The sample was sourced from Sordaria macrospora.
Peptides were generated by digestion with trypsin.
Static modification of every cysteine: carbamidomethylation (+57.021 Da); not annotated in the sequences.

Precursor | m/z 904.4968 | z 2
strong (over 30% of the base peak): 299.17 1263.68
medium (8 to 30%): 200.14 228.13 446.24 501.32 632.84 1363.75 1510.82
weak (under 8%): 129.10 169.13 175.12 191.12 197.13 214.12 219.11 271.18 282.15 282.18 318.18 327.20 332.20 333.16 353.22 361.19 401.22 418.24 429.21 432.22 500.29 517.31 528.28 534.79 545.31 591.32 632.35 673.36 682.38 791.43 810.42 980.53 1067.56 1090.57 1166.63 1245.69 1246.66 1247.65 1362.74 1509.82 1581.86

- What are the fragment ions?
  175.12	y1
501.32	y4
673.36	y6
810.42	y7
980.53	y9
1067.56	y10
1166.63	y11
1263.68	y12
632.35	y12(2+)
1362.74	y13
1509.82	y14
228.13	b2
299.17	b3
446.24	b4
545.31	b5
1246.66	y12-17
282.15	b3-17
429.21	b4-17
528.28	b5-17
200.14	a2
271.18	a3
418.24	a4
517.31	a5
169.13	internal VP-28
191.12	internal AF-28
197.13	internal VP
219.11	internal AF
318.18	internal AFV
327.20	internal NLV
332.20	internal IAF
591.32	internal PVSGLH

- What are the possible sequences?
  #1 NIAFVPVSGLHGDNLVR [almost certain, 99%]

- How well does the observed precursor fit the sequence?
  theoretical_mz=904.4943; error=+2.8 ppm.